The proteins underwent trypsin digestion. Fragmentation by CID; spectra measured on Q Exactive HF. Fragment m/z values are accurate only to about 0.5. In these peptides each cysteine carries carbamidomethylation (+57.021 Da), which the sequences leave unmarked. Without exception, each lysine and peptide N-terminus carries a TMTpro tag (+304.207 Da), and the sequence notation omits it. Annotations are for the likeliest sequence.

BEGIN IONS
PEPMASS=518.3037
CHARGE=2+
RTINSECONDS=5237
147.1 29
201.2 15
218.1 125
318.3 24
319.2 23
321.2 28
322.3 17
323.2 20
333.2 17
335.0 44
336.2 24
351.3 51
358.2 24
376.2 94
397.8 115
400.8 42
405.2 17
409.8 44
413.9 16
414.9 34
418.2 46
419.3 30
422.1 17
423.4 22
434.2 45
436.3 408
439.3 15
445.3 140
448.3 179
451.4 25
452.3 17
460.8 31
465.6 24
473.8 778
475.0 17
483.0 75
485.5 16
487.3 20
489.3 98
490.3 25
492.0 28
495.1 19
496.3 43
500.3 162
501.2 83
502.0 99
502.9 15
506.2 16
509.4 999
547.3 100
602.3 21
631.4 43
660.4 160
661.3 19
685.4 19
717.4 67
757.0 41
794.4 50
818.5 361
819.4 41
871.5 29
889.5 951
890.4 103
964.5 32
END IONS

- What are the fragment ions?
  y1 +Q 147.1 | y2 +A 218.1 | y3 +T 319.2 | y4 +G 376.2 | y5 +L 489.3 | y6 +I 602.3 | b1 +E 434.2 | b2 +I 547.3 | b3 +L 660.4 | b4 +G 717.4 | b5 +T 818.5 | b6 +A 889.5 | y4-H2O 358.2 | b6-H2O 871.5 | p-H2O²⁺ 509.4 | y5 13C 490.3 | b3 13C 661.3 | b5 13C 819.4 | b6 13C 890.4

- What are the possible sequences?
  EILGTAQ [very strong]

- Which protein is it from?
  Large ribosomal subunit protein uL11 (RPL12, P30050), residues 131 to 137.

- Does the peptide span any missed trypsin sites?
  It has none.

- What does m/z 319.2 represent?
  The peak at m/z 319.2 is the ion y3, which here means the last 3 residues (TAQ), charge 1+.

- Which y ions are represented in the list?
  y1, y2, y3, y4, y5 and y6.